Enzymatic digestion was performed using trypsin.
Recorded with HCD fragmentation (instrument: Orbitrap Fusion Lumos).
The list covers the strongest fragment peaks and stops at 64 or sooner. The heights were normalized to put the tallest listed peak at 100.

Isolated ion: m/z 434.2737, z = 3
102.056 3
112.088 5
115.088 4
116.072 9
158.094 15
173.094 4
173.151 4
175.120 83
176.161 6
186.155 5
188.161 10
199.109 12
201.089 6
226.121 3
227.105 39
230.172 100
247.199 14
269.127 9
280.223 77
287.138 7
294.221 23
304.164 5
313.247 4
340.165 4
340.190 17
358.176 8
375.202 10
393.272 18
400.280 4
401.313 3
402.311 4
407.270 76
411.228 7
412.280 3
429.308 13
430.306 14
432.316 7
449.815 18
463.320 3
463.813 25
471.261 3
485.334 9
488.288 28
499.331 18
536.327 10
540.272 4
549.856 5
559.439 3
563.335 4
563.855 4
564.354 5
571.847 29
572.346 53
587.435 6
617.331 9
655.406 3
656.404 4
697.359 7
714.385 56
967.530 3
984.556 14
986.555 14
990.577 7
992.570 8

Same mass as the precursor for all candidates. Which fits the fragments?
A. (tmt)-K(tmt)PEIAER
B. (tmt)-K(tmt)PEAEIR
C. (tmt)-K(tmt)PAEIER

Candidate A, (tmt)-K(tmt)PEIAER. Counting the matched b and y ions gives 12 for A, 8 for B and 8 for C.

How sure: near certain, 99%
Labelled peaks: 102.056 is imm. E, 112.088 is imm. R-NH3, 158.094 is y_1-NH3, 175.120 is y_1, 230.172 is tag ion, 287.138 is y_2-NH3, 294.221 is b_1++, 304.164 is y_2, 340.190 is internal PEI, 358.176 is y_3-NH3, 375.202 is y_3, 407.270 is b_3++, 411.228 is internal PEIA, 463.813 is b_4++, 471.261 is y_4-NH3, 488.288 is y_4, 499.331 is b_5++, 540.272 is internal PEIAE, 559.439 is a_1, 563.855 is b_6++, 564.354 is b_6++ isotope, 587.435 is b_1, 617.331 is y_5, 697.359 is y_6-NH3, 714.385 is y_6